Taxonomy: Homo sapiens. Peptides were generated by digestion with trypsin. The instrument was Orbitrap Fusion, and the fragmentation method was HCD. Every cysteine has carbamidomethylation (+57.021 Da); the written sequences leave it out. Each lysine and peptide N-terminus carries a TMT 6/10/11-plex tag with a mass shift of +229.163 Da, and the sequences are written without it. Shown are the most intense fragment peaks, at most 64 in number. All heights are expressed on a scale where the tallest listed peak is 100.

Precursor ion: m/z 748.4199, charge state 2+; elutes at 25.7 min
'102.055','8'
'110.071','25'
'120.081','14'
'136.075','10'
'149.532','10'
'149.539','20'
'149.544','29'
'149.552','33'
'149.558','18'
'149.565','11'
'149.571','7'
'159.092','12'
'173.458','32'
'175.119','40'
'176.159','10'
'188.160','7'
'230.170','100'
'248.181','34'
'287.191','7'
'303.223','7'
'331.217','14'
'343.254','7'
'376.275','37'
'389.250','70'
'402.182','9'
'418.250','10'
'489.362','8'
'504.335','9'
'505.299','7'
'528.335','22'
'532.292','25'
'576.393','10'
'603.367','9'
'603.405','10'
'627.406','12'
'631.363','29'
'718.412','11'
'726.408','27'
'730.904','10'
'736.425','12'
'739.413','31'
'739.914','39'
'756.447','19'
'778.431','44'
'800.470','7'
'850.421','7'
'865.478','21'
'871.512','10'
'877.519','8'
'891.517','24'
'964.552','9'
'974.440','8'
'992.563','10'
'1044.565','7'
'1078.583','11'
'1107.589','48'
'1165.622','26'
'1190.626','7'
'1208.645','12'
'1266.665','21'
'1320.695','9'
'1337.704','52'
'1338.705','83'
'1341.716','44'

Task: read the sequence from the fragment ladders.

The precursor appears at m/z 748.4199 with charge 2+; its neutral mass is 1494.825 Da.

y-ion series, C-terminus onward, starting at 19.018 (water plus a proton):
y1 175.119: +156.101 = R
y3 389.250: +214.131 = a gap, perhaps L/I + T
y(n) 718.412: +329.162 = a gap, left open
y(n) 865.478: +147.066 = F
y(n) 964.552: +99.074 = V
y(n) 1078.583: +114.031 = N
y(n) 1165.622: +87.039 = S
Remaining mass between the last y ion and MH+: 330.21 = T with the terminal +229.16

b ions, from the N-terminus, starting at a proton (1.007):
b1 331.217: +330.210 = T with the terminal +229.16
b2 418.250: +87.033 = S
b3 532.292: +114.042 = N
b4 631.363: +99.071 = V
b5 778.431: +147.068 = F
b6 891.517: +113.086 = L/I
b7 992.563: +101.046 = T
b8 1107.589: +115.026 = D
b9 1208.645: +101.056 = T
Step from the final b ion to the whole peptide (MH+ - H2O): 269.18 = a gap, perhaps L/I + R

Across the two ladders, b 1208.645 to the complement of y 175.119: 113.08 = L/I

The matched peptide is TSNVFLTDTIR, calculated mass 1494.824 Da. Note that the steps do not separate L from I.

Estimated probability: 0.99
Annotation: y(1)+ at 175.119, y(3)+ at 389.250, y(6)+ at 718.412, y(7)+ at 865.478, y(8)+ at 964.552, y(9)+ at 1078.583, y(10)+ at 1165.622, b(1)+ at 331.217, b(2)+ at 418.250, b(3)+ at 532.292, b(4)+ at 631.363, b(5)+ at 778.431, b(6)+ at 891.517, b(7)+ at 992.563, b(8)+ at 1107.589, b(9)+ at 1208.645, b(9)-H2O+ at 1190.626, a(1)+ at 303.223, a(4)+ at 603.367, precursor-H2O++ at 739.413, precursor-NH3++ at 739.914, imm. F at 120.081, tag ion at 230.170